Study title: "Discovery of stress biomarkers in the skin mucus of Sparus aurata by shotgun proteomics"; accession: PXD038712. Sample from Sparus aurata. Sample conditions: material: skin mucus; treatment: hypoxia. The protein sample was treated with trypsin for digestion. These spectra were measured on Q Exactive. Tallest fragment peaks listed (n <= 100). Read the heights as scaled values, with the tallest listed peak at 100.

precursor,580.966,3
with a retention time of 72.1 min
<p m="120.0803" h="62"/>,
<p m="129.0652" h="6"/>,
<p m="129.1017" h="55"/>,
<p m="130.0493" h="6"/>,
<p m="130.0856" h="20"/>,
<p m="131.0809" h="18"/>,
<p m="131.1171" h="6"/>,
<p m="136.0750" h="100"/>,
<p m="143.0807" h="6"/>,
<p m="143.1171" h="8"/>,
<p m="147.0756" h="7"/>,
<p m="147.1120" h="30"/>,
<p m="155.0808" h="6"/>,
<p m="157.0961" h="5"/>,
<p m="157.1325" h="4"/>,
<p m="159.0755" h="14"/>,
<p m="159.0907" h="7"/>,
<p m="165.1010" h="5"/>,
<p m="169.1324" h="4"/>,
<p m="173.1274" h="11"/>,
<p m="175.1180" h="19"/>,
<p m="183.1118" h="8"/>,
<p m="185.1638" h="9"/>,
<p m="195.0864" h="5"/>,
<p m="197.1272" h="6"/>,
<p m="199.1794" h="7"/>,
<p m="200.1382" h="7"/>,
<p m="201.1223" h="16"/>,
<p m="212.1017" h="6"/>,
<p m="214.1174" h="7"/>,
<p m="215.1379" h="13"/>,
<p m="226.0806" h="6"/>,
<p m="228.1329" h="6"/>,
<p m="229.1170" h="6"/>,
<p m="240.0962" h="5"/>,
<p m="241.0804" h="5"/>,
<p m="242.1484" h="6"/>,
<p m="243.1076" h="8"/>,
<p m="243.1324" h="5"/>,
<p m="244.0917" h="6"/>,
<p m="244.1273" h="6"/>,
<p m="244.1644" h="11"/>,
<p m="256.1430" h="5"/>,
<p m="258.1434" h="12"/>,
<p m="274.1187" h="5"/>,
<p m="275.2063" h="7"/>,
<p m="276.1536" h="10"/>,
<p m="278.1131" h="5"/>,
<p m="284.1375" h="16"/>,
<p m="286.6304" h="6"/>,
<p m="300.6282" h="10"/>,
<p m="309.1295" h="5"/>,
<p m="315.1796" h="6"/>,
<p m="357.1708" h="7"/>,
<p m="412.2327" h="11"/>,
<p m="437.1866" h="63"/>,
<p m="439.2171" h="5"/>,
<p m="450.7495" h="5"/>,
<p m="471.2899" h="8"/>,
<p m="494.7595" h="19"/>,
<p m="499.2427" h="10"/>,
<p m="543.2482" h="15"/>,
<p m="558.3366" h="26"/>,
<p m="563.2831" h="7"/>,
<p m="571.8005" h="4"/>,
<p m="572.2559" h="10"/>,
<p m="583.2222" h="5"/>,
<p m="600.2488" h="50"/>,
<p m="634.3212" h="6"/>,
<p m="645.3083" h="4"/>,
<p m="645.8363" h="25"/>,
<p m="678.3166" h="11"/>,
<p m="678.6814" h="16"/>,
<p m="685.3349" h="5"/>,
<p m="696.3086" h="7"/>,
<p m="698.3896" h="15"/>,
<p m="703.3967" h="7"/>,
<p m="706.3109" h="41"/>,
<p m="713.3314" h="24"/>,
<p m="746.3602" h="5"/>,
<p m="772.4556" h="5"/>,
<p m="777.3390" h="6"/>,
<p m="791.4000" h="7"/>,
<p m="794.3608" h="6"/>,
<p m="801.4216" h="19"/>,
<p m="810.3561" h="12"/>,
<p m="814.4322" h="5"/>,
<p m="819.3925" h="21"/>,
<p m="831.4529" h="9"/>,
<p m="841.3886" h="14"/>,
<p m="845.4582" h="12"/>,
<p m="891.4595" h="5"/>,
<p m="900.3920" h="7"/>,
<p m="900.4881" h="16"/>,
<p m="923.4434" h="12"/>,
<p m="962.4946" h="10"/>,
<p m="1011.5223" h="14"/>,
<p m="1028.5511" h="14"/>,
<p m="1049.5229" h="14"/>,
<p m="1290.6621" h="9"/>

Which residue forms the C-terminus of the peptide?
Lysine, written K.

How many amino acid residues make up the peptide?
14 residues long.

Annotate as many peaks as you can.
129.1017 [y1-H2O+], 130.0856 [y1-NH3+], 136.0750 [Y immonium], 147.1120 [y1+], 159.0907 [W immonium], 195.0864 [b2+], 275.2063 [y2+], 300.6282 [b5++], 309.1295 [b3+], 357.1708 [b6++], 412.2327 [int PWK], 437.1866 [b4+], 450.7495 [y7++], 558.3366 [y4+], 572.2559 [a5+], 583.2222 [b5-NH3+], 600.2488 [b5+], 685.3349 [a6+], 696.3086 [b6-NH3+], 713.3314 [b6+], 801.4216 [y6+], 841.3886 [b7+], 900.4881 [y7+], 1011.5223 [y8-NH3+], 1028.5511 [y8+]

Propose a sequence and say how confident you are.
HGNQYIQVNEPWKK
Reliability: very high, 99%
Other contenders: none close